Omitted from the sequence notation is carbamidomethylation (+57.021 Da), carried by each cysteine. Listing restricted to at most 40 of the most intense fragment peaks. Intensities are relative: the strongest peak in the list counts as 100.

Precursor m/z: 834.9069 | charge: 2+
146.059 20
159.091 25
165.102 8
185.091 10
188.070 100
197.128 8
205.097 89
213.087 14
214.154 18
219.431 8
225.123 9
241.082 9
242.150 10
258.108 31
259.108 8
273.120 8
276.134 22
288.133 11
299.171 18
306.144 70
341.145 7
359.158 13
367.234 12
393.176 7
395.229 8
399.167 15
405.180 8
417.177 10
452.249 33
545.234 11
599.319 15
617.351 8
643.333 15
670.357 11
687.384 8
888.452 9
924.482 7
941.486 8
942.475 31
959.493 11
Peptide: QLGLGFASNAFQETW (prob. 99%)
Precursor mass error: +2.9 ppm; Explained intensity: 67%; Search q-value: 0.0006; Protein match: Lysyl oxidase homolog 2 (Loxl2, P58022); Observed mass: 1667.799 Da; Peptide ends: one end was not made by the enzyme
Peak assignments:
| m/z | ion |
|---|---|
| 159.091 | immonium W |
| 205.097 | y1 |
| 214.154 | a2 |
| 225.123 | b2-NH3 |
| 242.150 | b2 |
| 258.108 | int. QE |
| 273.120 | int. ASN |
| 276.134 | int. FQ |
| 288.133 | y2-H2O |
| 299.171 | b3 |
| 306.144 | y2 |
| 341.145 | int. QET-H2O |
| 359.158 | int. QET |
| 395.229 | b4-NH3 |
| 405.180 | int. FQE |
| 417.177 | y3-H2O |
| 452.249 | b5-NH3 |
| 545.234 | y4-H2O |
| 599.319 | b6-NH3 |
| 670.357 | b7-NH3 |
| 687.384 | b7 |
| 888.452 | b9 |
| 941.486 | b10-H2O |
| 942.475 | b10-NH3 |
| 959.493 | b10 |

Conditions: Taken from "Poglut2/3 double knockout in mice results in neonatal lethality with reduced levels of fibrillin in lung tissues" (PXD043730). Organism of origin: Mus musculus. Cleaved with trypsin. Run on Q Exactive, fragmented with HCD.